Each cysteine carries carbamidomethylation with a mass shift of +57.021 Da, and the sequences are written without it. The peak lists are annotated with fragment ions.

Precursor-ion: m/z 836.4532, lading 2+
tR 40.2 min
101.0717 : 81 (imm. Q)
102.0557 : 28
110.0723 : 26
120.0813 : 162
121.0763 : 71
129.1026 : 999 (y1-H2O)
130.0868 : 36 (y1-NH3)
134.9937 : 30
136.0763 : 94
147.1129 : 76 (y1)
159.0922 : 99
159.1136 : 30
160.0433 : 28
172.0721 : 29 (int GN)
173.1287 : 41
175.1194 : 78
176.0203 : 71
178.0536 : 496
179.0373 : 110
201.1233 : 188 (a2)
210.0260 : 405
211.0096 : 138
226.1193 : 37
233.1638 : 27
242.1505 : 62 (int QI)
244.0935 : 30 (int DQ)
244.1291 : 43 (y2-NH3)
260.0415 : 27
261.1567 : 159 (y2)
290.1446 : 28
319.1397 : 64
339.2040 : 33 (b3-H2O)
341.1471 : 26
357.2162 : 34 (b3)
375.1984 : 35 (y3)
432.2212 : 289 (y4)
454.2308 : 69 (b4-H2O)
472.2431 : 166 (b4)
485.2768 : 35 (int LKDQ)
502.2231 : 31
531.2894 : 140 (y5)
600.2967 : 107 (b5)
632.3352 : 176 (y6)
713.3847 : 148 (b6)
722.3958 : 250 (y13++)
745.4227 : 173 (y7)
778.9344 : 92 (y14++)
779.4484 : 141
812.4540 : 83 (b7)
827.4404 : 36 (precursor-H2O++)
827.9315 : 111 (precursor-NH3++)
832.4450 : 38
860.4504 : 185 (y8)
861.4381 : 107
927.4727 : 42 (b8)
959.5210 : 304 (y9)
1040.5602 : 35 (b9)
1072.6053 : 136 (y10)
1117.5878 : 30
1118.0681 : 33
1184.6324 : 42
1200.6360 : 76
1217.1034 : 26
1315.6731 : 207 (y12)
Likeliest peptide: DLKDQIVDLTVGNNK
Conf.: confident
Other possibilities: none
Backbone bonds with an ion: 14 of 14 | Protein match: Keratin, type I cytoskeletal 9 (KRT9, P35527) | Observed mass: 1670.892 Da

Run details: organism=Homo sapiens. Frag. method: HCD.